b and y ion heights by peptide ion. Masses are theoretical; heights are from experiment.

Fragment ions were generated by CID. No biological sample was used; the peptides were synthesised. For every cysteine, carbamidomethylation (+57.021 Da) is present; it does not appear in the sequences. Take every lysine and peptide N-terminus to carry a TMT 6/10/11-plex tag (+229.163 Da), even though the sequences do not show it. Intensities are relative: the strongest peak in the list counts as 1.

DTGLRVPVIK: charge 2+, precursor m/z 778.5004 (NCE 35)
345.197 | 0.020 = b1
376.276 | 0.060 = y1
489.360 | 0.020 = y2
527.371 | 0.010 = y7^2
555.882 | 0.020 = y8^2
588.428 | 0.010 = y3
590.866 | 0.020 = b9^2
606.406 | 1.000 = y9^2
616.350 | 0.010 = b4
685.481 | 0.100 = y4
772.451 | 0.010 = b5
784.549 | 0.030 = y5
871.520 | 0.030 = b6
1053.735 | 0.010 = y7
1067.641 | 0.020 = b8
1180.725 | 0.050 = b9
1211.804 | 0.020 = y9

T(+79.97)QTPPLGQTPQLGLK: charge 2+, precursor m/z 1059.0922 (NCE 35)
376.276 | 0.220 = y1
411.184 | 0.060 = b1
489.360 | 0.060 = y2
493.316 | 0.020 = y7^2
539.243 | 0.020 = b2
546.381 | 0.120 = y3
557.345 | 0.020 = y8^2
585.856 | 0.040 = y9^2
640.290 | 0.070 = b3
642.398 | 0.050 = y10^2
659.465 | 0.080 = y4
690.924 | 0.020 = y11^2
737.343 | 0.010 = b4
739.451 | 0.210 = y12^2
787.524 | 0.040 = y5
789.974 | 0.030 = y13^2
834.396 | 0.020 = b5
854.004 | 0.040 = y14^2
884.577 | 0.500 = y6
947.480 | 0.150 = b6
985.624 | 0.270 = y7
1004.502 | 0.190 = b7
1113.683 | 0.040 = y8
1132.560 | 0.070 = b8
1170.704 | 0.220 = y9
1233.608 | 0.040 = b9
1283.788 | 0.030 = y10
1330.661 | 0.020 = b10
1380.841 | 0.070 = y11
1458.719 | 0.030 = b11
1477.894 | 1.000 = y12
1571.803 | 0.040 = b12
1578.942 | 0.080 = y13
1628.825 | 0.030 = b13
1707.000 | 0.080 = y14
1741.909 | 0.080 = b14

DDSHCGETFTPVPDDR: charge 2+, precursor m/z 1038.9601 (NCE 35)
290.146 | 0.120 = y2
345.197 | 0.310 = b1
405.173 | 0.020 = y3
460.224 | 1.000 = b2
502.226 | 0.610 = y4
524.259 | 0.020 = y9^2
547.256 | 0.200 = b3
566.232 | 0.040 = b8^2
601.294 | 0.040 = y5
617.291 | 0.020 = y11^2
639.767 | 0.040 = b9^2
684.315 | 0.320 = b4
690.290 | 0.050 = b10^2
697.306 | 0.010 = y12^2
698.347 | 0.880 = y6
738.817 | 0.060 = b11^2
765.836 | 0.030 = y13^2
788.351 | 0.060 = b12^2
799.394 | 0.470 = y7
809.352 | 0.050 = y14^2
836.877 | 0.010 = b13^2
844.346 | 0.210 = b5
866.865 | 0.080 = y15^2
894.391 | 0.030 = b14^2
901.367 | 0.140 = b6
946.463 | 0.210 = y8
951.904 | 0.090 = b15^2
1047.510 | 0.290 = y9
1131.457 | 0.100 = b8
1176.553 | 0.070 = y10
1233.575 | 0.380 = y11
1278.526 | 0.370 = b9
1379.573 | 0.280 = b10
1393.605 | 0.300 = y12
1476.626 | 0.040 = b11
1530.664 | 0.130 = y13
1575.695 | 0.540 = b12
1617.696 | 0.570 = y14
1672.747 | 0.020 = b13
1732.723 | 0.160 = y15
1787.774 | 0.570 = b14
1902.801 | 0.430 = b15